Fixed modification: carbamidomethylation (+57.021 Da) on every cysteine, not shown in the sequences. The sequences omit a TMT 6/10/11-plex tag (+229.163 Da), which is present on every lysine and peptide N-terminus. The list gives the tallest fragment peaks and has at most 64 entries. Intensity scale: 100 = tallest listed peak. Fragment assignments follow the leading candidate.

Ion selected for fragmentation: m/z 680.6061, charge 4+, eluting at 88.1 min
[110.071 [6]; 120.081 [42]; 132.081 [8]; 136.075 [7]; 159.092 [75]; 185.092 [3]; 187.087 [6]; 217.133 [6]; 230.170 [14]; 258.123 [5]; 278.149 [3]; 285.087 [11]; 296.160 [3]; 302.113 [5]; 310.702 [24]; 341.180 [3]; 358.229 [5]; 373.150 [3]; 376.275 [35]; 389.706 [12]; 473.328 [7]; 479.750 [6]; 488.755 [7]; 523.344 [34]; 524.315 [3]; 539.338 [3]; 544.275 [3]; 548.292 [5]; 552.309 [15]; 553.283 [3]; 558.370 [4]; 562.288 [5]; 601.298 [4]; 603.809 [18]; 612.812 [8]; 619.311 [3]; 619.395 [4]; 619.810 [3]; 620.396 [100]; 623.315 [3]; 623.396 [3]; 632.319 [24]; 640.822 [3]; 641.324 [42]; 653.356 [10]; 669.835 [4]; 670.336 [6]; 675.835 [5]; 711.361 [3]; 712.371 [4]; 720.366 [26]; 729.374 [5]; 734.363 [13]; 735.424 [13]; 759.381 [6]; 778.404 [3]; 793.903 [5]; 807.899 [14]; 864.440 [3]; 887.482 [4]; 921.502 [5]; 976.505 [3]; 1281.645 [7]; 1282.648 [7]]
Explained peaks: 376.275: y1 +K, 523.344: y2 +F, 620.396: y3 +P, 310.702: y3(2+), 735.424: y4 +D, 921.502: y5 +W, 358.229: b1 +Q, 552.309: b3 +GH, 341.180: b4(2+) +E, 778.404: b5 +P, 389.706: b5(2+), 976.505: b7 +PT, 488.755: b7(2+), 562.288: b8(2+) +F, 612.812: b9(2+) +T, 1281.645: b10 +G, 641.324: b10(2+), 734.363: b11(2+) +W, 807.899: b12(2+) +F, 864.440: b13(2+) +L, 479.750: b7-H2O(2+), 553.283: b8-H2O(2+), 603.809: b9-H2O(2+), 632.319: b10-H2O(2+), 524.315: a3, 258.123: int(AW), 278.149: int(PPT-H2O), 296.160: int(PPT), 302.113: int(WD), 373.150: int(AWD), 544.275: int(PPTFT), 601.298: int(PPTFTG), 110.071: imm. H, 120.081: imm. F, 159.092: imm. W, 230.170: tag ion, 1282.648: b10 13C
Top hit: QGHEPPTFTGWFLAWDPFK, probability 0.99
Formula: C127[13C]8H185N27[15N]2O31
Error: -1.7 ppm
Bond coverage: 16 of 18
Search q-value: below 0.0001
Source protein: Villin-1 (Vil1, Q62468)
Species: Mus musculus
Observed mass: 2718.395 Da
Residues the ladder does not order: G2-H3, P6-T7

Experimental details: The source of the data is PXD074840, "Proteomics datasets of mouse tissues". The analysed material came from Mus musculus. The sample: strain: C57BL/6N; sex: male and female mixed in TMT set. The protein sample was treated with trypsin for digestion. For these measurements the instrument was Orbitrap Exploris 240 and fragmentation was done by HCD.